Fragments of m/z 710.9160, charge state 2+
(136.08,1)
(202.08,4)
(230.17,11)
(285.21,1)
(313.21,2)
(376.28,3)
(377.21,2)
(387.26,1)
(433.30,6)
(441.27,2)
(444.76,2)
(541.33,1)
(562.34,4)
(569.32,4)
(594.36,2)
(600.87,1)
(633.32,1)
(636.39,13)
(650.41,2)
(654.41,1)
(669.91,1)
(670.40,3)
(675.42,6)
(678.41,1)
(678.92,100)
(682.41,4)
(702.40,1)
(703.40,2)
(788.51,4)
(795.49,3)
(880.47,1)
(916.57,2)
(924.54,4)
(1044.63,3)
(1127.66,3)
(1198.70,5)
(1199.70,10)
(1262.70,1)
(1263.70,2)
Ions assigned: 230.17 [whole tag], 376.28 [y1], 377.21 [b1], 433.30 [y2], 441.27 [b2-CH4SO], 562.34 [y3], 569.32 [b3-CH4SO], 633.32 [b3], 675.42 [y4], 678.92 [precursor-CH4SO²⁺], 682.41 [b4-CH4SO], 702.40 [precursor-NH3²⁺], 788.51 [y5], 795.49 [b5-CH4SO], 916.57 [y6], 924.54 [b6-CH4SO], 1044.63 [y7]
Rank 1: [TMT6plex]-M[Oxidation]QQILEGK[TMT6plex]
Est. probability: 0.90
Molecular formula: C56[13C]8H111N13[15N]2O18S | Calculated monoisotopic mass: 1419.8161 Da | Error: +0.9 ppm | Cleavages seen: 7 of 7 | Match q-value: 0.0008 | Protein match: Leucine--tRNA ligase (leuS, A0A0N1KSZ6) | Measured neutral mass: 1419.817 Da

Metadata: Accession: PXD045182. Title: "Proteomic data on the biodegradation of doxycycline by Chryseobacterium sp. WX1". Source organism: Chryseobacterium sp. P567. Recorded for this sample: strain: WX1; material: cells; time: 24 h; medium: doxycycline degradation medium. Enzyme: trypsin. Fragmentation: HCD; instrument: Orbitrap Exploris 480.